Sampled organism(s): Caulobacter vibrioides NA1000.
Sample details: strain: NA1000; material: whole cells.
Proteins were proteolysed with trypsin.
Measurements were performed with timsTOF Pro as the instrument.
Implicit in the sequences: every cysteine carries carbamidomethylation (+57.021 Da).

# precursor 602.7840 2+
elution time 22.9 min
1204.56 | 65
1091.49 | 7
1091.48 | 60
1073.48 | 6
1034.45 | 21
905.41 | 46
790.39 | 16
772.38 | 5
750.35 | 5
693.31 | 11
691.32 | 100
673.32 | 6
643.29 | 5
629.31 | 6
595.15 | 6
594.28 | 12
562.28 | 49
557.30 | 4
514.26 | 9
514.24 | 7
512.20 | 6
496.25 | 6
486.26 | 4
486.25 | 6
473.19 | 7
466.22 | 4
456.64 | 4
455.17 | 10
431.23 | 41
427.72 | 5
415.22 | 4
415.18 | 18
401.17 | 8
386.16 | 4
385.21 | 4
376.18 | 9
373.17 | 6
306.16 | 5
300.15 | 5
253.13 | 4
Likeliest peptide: IGEDVEMGAQR
Confidence: high, 99%
Not ruled out: none
Chemical formula: C48H81N15O19S
Calculated mass: 1203.5554 Da
Precursor error: -1.6 ppm
Bond coverage: 7 of 10
From protein: Uncharacterized protein (CCNA_03102, A0A0H3CCD8)
Protein positions: 103-113
Species: Caulobacter vibrioides
Neutral mass: 1203.553 Da
Interpreted peaks:
ion	m/z
b3	300.15
internal GEDV	401.17
b4	415.18
y4	431.23
b5	514.26
y5	562.28
b6	643.29
y6	691.32
y7-H2O	772.38
y7	790.39
y8	905.41
y9	1034.45
y10	1091.48
precursor	1204.56